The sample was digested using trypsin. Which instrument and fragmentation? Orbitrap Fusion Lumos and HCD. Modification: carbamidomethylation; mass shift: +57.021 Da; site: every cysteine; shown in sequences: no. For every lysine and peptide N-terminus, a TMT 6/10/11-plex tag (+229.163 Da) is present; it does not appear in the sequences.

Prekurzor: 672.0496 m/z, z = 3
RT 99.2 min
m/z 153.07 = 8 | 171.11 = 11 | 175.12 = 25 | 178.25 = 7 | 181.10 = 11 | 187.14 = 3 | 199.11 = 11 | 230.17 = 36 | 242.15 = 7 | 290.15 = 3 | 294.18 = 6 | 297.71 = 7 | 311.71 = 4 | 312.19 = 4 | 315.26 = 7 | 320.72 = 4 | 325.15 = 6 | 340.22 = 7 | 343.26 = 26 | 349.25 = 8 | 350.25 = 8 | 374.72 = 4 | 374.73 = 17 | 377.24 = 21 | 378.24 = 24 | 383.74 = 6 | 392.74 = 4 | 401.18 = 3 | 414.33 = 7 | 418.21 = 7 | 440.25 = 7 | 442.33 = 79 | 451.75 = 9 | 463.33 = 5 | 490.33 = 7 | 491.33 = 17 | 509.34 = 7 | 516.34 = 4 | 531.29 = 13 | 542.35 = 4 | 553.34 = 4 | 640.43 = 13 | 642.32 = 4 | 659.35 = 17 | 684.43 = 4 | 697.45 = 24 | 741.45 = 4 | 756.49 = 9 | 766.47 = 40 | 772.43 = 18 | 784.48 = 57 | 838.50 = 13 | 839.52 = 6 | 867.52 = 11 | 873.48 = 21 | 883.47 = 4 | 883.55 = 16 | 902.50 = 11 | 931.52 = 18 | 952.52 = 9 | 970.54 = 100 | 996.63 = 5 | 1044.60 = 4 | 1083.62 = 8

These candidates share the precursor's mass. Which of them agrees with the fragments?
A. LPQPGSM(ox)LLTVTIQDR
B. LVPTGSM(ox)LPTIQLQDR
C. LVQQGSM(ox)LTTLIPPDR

B
b and y ion matches: 5 for A, 16 for B and 4 for C.

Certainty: 0.85
Alternatives: IVPTGSM(ox)LPTIQLQDR | 0.10
Ion assignments for the first candidate: y1+ = 175.12, y2+ = 290.15, y3+ = 418.21, y4+ = 531.29, y5+ = 659.35, y6+ = 772.43, y7+ = 873.48, y8+ = 970.54, y9+ = 1083.62, b1+ = 343.26, b2+ = 442.33, b4+ = 640.43, b5+ = 697.45, b6+ = 784.48, b7+ = 931.52, b8+ = 1044.60, y3-NH3+ = 401.18, y5-NH3+ = 642.32, y8-H2O+ = 952.52, b6-H2O+ = 766.47, b7-CH4SO+ = 867.52, a1+ = 315.26, a2+ = 414.33, a6+ = 756.49, PT-CO internal = 171.11, PT-H2O internal = 181.10, PT internal = 199.11, IQ internal = 242.15, LPT-H2O internal = 294.18, LPT internal = 312.19, PTIQ internal = 440.25, PTIQL internal = 553.34, whole tag = 230.17